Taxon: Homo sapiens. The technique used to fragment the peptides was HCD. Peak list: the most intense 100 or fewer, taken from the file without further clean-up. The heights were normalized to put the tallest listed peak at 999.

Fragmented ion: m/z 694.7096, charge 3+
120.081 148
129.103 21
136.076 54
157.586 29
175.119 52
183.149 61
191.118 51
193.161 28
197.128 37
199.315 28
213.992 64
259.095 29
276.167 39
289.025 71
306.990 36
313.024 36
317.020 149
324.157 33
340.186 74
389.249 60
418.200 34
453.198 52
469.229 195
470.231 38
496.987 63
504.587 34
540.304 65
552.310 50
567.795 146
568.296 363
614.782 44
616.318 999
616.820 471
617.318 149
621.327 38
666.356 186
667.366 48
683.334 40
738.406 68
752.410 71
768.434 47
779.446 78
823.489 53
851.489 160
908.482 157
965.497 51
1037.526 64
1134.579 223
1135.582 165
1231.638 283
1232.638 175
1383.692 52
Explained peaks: {"175.119": "y1", "276.167": "y2", "389.249": "y3", "552.310": "y4", "666.356": "y5", "779.446": "y6", "908.482": "y7", "1037.526": "y8", "1134.579": "y9", "567.795": "y9^2", "1231.638": "y10", "616.318": "y10^2", "752.410": "b7", "851.489": "b8", "823.489": "a8", "197.128": "internal VP", "324.157": "internal PPE", "340.186": "internal PLE", "453.198": "internal PPEE", "469.229": "internal PLEE", "568.296": "internal PLEEV", "136.076": "immonium Y", "470.231": "internal PLEE+i", "616.820": "y10^2+i", "617.318": "y10^2+2i", "667.366": "y5+i", "1135.582": "y9+i", "1232.638": "y10+i"}
Best candidate: LGIPLEEVPPEEINYLTR (prob. 99%)
Modifications: none | Chemical formula: C95H152N22O30 | Precursor error: +1.2 ppm | Share of listed intensity explained: 78% | Cleavages seen: 11 of 17 | Precursor neutral mass: 2081.107 Da